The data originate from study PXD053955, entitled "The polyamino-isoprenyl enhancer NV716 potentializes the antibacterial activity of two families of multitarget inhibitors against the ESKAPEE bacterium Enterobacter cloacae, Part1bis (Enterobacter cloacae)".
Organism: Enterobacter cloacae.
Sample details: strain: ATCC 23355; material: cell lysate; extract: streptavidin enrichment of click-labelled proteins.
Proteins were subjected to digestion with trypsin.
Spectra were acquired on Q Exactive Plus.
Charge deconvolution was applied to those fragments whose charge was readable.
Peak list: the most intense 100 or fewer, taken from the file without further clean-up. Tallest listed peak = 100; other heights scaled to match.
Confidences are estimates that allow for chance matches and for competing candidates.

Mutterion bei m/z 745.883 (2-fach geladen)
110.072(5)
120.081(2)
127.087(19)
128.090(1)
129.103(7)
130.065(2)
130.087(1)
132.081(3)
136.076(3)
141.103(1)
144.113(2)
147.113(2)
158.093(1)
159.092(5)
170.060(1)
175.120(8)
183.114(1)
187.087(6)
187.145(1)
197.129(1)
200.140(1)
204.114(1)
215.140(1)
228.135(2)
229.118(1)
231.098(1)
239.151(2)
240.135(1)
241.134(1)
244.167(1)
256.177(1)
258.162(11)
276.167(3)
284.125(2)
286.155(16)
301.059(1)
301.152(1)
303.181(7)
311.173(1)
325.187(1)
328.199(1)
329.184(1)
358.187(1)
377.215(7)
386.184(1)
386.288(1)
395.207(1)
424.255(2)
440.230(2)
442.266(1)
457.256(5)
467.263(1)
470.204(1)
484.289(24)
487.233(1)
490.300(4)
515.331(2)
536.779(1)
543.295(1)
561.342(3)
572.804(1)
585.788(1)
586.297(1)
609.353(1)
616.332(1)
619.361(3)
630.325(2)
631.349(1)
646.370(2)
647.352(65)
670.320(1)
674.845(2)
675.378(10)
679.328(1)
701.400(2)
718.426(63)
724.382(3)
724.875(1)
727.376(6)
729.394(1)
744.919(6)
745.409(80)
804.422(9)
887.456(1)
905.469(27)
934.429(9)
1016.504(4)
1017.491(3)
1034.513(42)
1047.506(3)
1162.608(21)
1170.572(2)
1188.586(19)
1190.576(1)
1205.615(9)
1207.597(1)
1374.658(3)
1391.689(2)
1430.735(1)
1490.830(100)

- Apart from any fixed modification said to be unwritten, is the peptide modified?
  Yes, the following: carbamylation on K3.

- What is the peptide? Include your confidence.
  VWK(carb)ETENALTTR
Posterior probability: 90%
Competing matches: none

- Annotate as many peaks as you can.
  175.120 y1, 276.167 y2, 377.215 y3, 490.300 y4, 561.342 y5, 675.378 y6, 804.422 y7, 905.469 y8, 1034.513 y9, 1205.615 y10, 1391.689 y11, 286.155 b2, 457.256 b3, 586.297 b4, 158.093 y1-NH3, 329.184 y6-H2O^2, 887.456 y8-H2O, 1016.504 y9-H2O, 1017.491 y9-NH3, 1188.586 y10-NH3, 1374.658 y11-NH3, 440.230 b3-NH3, 670.320 b5-NH3, 258.162 a2, 487.233 int. WK(carb)E, 159.092 imm(W)

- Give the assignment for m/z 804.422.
  m/z 804.422 is assigned as y7, that is, the last 7 residues (ENALTTR), charge 1+.

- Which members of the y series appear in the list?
  y1, y2, y3, y4, y5, y6, y7, y8, y9, y10 and y11.

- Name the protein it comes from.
  Multifunctional CCA protein (cca, A0A157J1T3), residues 177 to 188 (other genes whose proteins hold it: 2).

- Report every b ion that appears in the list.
  b2, b3 and b4.